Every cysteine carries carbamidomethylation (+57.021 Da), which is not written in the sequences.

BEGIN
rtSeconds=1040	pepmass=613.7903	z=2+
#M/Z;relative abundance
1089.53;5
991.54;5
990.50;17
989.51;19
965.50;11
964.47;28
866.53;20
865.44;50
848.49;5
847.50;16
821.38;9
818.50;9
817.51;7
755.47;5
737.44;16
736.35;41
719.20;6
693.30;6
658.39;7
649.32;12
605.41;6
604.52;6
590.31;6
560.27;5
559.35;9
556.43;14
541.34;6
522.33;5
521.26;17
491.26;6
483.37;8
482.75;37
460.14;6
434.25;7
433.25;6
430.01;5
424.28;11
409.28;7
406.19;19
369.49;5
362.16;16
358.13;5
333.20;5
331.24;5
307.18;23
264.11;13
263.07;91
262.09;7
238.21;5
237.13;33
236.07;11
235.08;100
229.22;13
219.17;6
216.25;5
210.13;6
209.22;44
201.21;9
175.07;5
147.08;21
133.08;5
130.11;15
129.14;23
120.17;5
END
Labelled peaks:
* 147.08 = y(1)
* 262.09 = y(2)
* 736.35 = y(6)
* 491.26 = b(4)
* 129.14 = y(1)-H2O
* 847.50 = y(7)-NH3
* 848.49 = y(7)-NH3 isotope
Candidate peptides:
* KAYQDMDIDK	90%
Calculated mass: 1225.5649 Da
Matched intensity: 12%
Cleavages seen: 3 of 9
Precursor neutral mass: 1225.566 Da
Order taken from the database: K1-Q4, D5-I8

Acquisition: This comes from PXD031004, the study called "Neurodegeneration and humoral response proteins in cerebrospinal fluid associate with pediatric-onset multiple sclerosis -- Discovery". In terms of species, the sample is from Homo sapiens. Recorded for this sample: material: cerebrospinal fluid; time: first demyelinating attack. Enzyme: trypsin. Which instrument? Orbitrap Fusion. Expect fragment mass errors of up to 0.5 m/z.